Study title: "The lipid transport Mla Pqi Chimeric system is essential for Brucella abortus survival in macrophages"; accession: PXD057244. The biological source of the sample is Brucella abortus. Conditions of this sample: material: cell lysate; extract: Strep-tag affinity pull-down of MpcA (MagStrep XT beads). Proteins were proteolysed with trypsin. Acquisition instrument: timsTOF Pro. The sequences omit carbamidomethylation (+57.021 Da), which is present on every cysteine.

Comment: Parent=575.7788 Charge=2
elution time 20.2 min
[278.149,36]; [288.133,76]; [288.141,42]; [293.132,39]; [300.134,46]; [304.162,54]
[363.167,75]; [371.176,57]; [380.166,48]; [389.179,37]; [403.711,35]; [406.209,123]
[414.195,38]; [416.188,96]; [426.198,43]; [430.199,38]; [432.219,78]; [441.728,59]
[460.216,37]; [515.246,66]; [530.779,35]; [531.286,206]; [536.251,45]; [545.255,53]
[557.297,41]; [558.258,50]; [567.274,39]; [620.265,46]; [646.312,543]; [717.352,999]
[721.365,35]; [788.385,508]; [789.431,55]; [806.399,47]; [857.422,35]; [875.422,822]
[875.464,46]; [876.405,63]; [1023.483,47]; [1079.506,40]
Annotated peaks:
304.162 y2+ +ER
432.219 y3+ +Q
531.286 y4+ +V
646.312 y5+ +D
717.352 y6+ +A
788.385 y7+ +A
875.422 y8+ +S
1079.506 y10+ +GF
363.167 b4+
620.265 b7+ +AAD
857.422 y8-H2O+
416.188 b5-H2O+
414.195 int. ADVQ
Leading candidate: AGFSAADVQER
How sure: 99%
Competing matches: none found
Molecular formula: C48H75N15O18
Mass error: +1.4 ppm
Explained intensity: 73%
Observed mass: 1149.543 Da